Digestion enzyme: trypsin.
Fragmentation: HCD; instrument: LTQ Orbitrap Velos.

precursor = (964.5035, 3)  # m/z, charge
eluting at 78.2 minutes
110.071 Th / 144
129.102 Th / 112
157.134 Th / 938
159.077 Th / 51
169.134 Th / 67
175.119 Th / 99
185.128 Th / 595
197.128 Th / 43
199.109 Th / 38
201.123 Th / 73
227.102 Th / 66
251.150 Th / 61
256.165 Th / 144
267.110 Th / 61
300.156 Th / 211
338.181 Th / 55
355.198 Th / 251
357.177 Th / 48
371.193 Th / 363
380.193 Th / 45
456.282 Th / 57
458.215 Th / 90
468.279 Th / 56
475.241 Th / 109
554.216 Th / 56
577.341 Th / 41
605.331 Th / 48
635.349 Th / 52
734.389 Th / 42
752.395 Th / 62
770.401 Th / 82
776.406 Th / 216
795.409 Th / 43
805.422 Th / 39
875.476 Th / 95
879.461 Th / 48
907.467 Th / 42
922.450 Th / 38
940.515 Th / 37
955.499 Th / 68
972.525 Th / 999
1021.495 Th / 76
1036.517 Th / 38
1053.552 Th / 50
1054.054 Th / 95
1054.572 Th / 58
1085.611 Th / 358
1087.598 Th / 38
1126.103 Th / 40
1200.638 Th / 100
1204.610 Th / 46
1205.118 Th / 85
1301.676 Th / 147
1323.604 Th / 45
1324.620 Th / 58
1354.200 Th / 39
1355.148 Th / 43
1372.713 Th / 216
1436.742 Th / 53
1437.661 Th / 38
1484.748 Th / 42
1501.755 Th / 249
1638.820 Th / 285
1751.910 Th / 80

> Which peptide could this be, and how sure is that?
AIADLGTGSPEKLHEATDIPVSTIHYR (prob. 99%)

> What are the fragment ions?
ion	m/z
y1	175.12
y2	338.18
y3	475.24
y6	776.41
y7	875.48
y8	972.53
y9	1085.61
y10	1200.64
y11	1301.68
y12	1372.71
y13	1501.76
y14	1638.82
y15	1751.91
y18++	1053.55
y22++	1204.61
y25++	1354.20
b2	185.13
b3	256.17
b4	371.19
y3-NH3	458.22
y6-NH3++	380.19
y8-NH3	955.50
y13-NH3	1484.75
a2	157.13
int. GT	159.08
int. PV-CO	169.13
int. PV	197.13
int. PE-CO	199.11
int. PE	227.10
int. LH	251.15
int. HE	267.11
int. IAD	300.16
int. PEK	355.20
int. ADLG	357.18
int. PEKL	468.28
int. PVSTIH	635.35
imm(H)	110.07
y18++ M+1	1054.05
y22++ M+1	1205.12